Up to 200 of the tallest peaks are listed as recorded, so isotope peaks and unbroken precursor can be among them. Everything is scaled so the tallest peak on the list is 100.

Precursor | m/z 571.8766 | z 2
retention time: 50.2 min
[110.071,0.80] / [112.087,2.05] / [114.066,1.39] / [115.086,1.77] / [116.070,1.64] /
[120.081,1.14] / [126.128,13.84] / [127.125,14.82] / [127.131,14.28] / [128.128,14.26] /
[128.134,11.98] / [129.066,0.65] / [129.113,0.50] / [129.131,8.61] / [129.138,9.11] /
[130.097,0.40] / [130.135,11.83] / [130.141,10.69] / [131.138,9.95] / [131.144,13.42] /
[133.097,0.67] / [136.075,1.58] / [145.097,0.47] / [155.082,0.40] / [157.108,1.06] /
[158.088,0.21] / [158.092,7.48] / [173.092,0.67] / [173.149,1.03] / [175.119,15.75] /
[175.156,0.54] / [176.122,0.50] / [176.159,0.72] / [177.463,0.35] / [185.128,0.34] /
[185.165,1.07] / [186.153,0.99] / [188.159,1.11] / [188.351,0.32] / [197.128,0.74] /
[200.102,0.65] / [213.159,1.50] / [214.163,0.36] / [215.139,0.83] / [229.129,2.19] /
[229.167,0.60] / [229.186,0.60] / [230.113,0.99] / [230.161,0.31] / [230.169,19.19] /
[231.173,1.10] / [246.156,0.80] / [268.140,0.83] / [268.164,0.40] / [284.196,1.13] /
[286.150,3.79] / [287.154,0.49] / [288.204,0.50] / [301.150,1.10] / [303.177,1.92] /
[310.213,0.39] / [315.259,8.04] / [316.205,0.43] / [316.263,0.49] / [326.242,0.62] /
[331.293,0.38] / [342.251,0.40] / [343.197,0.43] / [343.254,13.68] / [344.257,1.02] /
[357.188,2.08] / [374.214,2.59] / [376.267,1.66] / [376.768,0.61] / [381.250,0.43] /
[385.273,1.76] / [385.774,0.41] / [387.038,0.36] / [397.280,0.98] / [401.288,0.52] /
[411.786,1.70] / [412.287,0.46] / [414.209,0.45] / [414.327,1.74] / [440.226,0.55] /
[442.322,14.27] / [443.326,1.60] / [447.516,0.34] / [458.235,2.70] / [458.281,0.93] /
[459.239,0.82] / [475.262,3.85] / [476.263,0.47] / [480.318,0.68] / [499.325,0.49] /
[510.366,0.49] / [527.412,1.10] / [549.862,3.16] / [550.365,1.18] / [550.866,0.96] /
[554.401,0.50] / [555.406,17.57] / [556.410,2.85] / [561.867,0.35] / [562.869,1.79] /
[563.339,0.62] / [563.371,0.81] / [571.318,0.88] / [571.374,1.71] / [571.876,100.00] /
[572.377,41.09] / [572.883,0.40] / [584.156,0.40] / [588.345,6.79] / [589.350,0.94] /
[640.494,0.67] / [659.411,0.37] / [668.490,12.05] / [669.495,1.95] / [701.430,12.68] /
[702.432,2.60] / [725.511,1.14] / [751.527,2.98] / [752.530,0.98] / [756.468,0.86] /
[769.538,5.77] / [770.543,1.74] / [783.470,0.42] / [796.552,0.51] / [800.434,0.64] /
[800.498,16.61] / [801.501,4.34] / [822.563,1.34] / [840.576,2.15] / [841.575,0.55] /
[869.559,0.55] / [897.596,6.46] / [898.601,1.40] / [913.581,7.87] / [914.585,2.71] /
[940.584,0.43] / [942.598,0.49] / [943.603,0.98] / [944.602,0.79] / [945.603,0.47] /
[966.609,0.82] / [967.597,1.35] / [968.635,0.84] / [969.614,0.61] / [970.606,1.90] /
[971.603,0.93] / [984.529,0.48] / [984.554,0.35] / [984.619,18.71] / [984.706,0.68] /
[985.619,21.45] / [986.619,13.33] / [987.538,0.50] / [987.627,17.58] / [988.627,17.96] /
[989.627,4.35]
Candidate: [TMT6plex]-LVIITAGAR
Certainty: 99%
Mods: a TMT 6/10/11-plex tag on the N-terminus
Molecular formula: C49[13C]4H96N13[15N]O13
Error: +0.1 ppm
Share of listed intensity explained: 76%
Bonds covered: 8 of 8
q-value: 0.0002
Neutral mass: 1141.739 Da
Order not fixed by the main ion series: none
Peak assignments: 112.087: R-NH3 immonium, 126.128: reporter ion, 127.125: reporter ion, 127.131: reporter ion, 128.128: reporter ion, 128.134: reporter ion, 129.066: internal AG, 129.113: R immonium, 129.131: reporter ion, 129.138: reporter ion, 130.135: reporter ion, 130.141: reporter ion, 131.138: reporter ion, 131.144: reporter ion, 145.097: internal TA-CO, 155.082: internal TA-H2O, 157.108: y1-H2O, 158.092: y1-NH3, 173.092: internal TA, 175.119: y1, 176.122: y1 M+1, 185.165: internal VI-CO, 197.128: internal IT-H2O, 200.102: internal AGA, 213.159: internal VI, 214.163: internal VI M+1, 215.139: internal IT, 229.129: y2-NH3, 230.113: internal TAG, 230.169: cleaved tag, 231.173: cleaved tag M+1, 246.156: y2, 286.150: y3-NH3, 287.154: y3-NH3 M+1, 301.150: internal TAGA, 303.177: y3, 315.259: a1, 316.263: a1 M+1, 326.242: internal VII, 343.197: internal ITAG, 343.254: b1, 344.257: b1 M+1, 357.188: y4-NH3, 374.214: y4, 414.327: a2, 442.322: b2, 443.326: b2 M+1, 458.235: y5-NH3, 459.239: y5-NH3 M+1, 475.262: y5, 476.263: y5 M+1, 527.412: a3, 555.406: b3, 556.410: b3 M+1, 562.869: prec-H2O^2, 563.371: prec-H2O^2 M+1, 571.876: prec^2, 572.377: prec^2 M+1, 572.883: prec^2 M+2, 588.345: y6, 589.350: y6 M+1, 640.494: a4, 668.490: b4, 669.495: b4 M+1, 701.430: y7, 702.432: y7 M+1, 751.527: b5-H2O, 752.530: b5-H2O M+1, 769.538: b5, 770.543: b5 M+1, 783.470: y8-NH3, 800.498: y8, 801.501: y8 M+1, 822.563: b6-H2O, 840.576: b6, 841.575: b6 M+1, 897.596: b7, 898.601: b7 M+1, 968.635: b8

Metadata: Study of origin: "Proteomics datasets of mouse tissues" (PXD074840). The sample was prepared from Mus musculus. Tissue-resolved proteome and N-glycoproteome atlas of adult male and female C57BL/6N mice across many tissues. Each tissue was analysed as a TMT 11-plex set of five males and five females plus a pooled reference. Conditions of this sample: strain: C57BL/6N; sex: male and female mixed in TMT set. For digestion, trypsin was used. Recorded with HCD fragmentation (instrument: Orbitrap Exploris 240).